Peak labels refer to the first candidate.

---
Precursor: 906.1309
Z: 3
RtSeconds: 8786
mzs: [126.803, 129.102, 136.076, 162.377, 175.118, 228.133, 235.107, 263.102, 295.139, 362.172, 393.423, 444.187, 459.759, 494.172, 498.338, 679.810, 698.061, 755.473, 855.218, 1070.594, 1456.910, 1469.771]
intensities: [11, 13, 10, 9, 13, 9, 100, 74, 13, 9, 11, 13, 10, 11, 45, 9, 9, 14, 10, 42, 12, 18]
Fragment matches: a(2) (235.107); b(2) (263.102); y(4) (498.338); y(8) (1070.594); y(11) (1469.771); y(6) (755.473); int(PSQM) (444.187); y(1) (175.118); b(3) (362.172)
Best match: DFVEAPSQMLENWVWEKEPLLR, fairly confident, 90%
Calculated mass: 2715.3367 Da; Mass error: +12.6 ppm; Intensity explained: 70%; From protein: Thimet oligopeptidase (THOP1, A0ABI7YAK7); Protein's organism: Felis catus; Neutral mass: 2715.371 Da

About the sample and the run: The sample was sourced from Felis catus. Tissue homogenized in 8 M urea, reduced (TCEP), alkylated (iodoacetamide), trypsin digested, C18 cleaned; nanoLC DDA on Q Exactive HF, mostly 4 h gradients, three replicate runs per tissue. Sample conditions: material: brain tissue; health: healthy. Enzyme used for proteolysis: trypsin. Setup: Q Exactive HF, HCD.